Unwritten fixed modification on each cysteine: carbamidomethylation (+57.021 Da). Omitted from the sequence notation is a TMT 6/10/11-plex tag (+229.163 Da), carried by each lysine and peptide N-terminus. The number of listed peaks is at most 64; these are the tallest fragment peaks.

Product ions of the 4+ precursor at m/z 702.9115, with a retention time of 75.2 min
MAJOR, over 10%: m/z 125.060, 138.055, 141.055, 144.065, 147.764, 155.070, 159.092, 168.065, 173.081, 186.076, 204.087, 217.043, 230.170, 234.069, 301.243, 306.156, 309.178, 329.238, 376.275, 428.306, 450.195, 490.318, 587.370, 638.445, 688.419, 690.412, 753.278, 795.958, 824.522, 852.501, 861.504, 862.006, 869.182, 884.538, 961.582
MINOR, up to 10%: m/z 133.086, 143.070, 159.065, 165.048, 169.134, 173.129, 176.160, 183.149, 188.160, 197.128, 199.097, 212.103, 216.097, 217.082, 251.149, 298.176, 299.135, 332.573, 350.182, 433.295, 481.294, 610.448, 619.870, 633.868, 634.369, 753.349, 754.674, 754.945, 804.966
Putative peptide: VVPLWHPAHLQTLPVTPNK and O-linked sugar of composition HexNAc1 (+203.079 Da), position not fixed by the fragments (fairly confident, 90%)
Marked peaks: 230.170 whole tag; 144.065 oxonium HexNAc fragment; 138.055 oxonium HexNAc fragment; 186.076 oxonium HexNAc-H2O; 329.238 b1; 204.087 oxonium HexNAc; 428.306 b2; 587.370 y3; 884.538 y6; 869.182 Y0+++; 168.065 oxonium HexNAc-2H2O; 638.445 b4; 376.275 y1; 301.243 a1; 961.582 b6; 688.419 y4; 824.522 b5; 795.958 b12-H2O++; 159.092 immonium W; 306.156 int HPA; 852.501 b13-H2O++; 862.006 b13++ 13C; 490.318 y2; 690.412 b10++; 861.504 b13++; 634.369 b9++ 13C; 212.103 int PN; 481.294 b6++; 197.128 int VP; 633.868 b9++; 169.134 int VP-CO; 804.966 b12++; 610.448 a4; 298.176 int PVT; 251.149 int HL

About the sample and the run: organism=Homo sapiens. The study asks which biological pathways depend on each of the three main O-glycan initiating enzymes (GalNAc-T1, T2, T3) in keratinocytes. Isogenic HaCaT knockout lines were compared with wild type using transcriptomics, phosphoproteomics and differential O-glycoproteomics. These runs are high pH fractions of one TMT10plex-labelled mix of wild type and knockout clones, enriched for O-glycopeptides by Jacalin lectin. Sample conditions: run type: fraction series; strain: HaCaT; material: keratinocyte cell line; extract: Jacalin lectin enriched desialylated O-glycopeptides; method: TMT10plex, Orbitrap Fusion, HCD/ETD; mixed conditions: wild type, GALNT1 knockout, GALNT2 knockout, GALNT3 knockout (three clones each); fraction: high pH fraction 8. Cleaved with trypsin.